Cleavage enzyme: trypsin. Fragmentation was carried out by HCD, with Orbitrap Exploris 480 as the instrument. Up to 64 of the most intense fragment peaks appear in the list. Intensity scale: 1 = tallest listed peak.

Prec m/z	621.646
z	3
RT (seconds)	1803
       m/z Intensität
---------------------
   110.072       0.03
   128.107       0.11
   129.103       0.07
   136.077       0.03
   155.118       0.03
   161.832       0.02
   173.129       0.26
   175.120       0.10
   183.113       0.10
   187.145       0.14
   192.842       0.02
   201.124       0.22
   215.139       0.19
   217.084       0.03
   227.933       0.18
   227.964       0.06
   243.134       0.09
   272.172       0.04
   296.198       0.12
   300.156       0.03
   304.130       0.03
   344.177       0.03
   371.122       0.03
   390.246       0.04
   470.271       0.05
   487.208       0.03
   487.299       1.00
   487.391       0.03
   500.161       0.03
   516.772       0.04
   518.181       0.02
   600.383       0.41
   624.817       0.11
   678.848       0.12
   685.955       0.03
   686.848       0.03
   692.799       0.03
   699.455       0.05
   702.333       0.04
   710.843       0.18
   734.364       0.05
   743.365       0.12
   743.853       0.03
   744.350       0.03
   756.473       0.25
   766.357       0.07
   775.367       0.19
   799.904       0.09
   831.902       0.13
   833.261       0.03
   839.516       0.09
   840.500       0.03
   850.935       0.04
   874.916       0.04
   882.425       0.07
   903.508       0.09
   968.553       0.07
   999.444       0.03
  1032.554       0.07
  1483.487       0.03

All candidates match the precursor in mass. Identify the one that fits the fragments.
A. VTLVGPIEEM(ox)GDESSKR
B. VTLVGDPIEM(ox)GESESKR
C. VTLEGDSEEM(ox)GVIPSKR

Option C: VTLEGDSEEM(ox)GVIPSKR. Match counts for b and y ions: 6 for A, 6 for B and 16 for C.

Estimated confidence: almost certain, 99%
Annotation:
y1	175.120
y3	390.246
y4	487.299
y5	600.383
y6	699.455
y7	756.473
y8	903.508
y9	1032.554
y9++	516.772
y11++	624.817
y13++	710.843
y14++	775.367
y15++	831.902
y16++	882.425
b2	201.124
b7	702.333
y4-NH3	470.271
y8-CH4SO	839.516
y9-CH4SO	968.553
y14-CH4SO++	743.365
y14-H2O++	766.357
y15-CH4SO++	799.904
b2-H2O	183.113
b3-H2O	296.198
a2	173.129
internal-TL-CO	187.145
internal-TL	215.139
internal-SE	217.084
internal-LE	243.134
internal-LEG	300.156
internal-M(ox)GV	304.130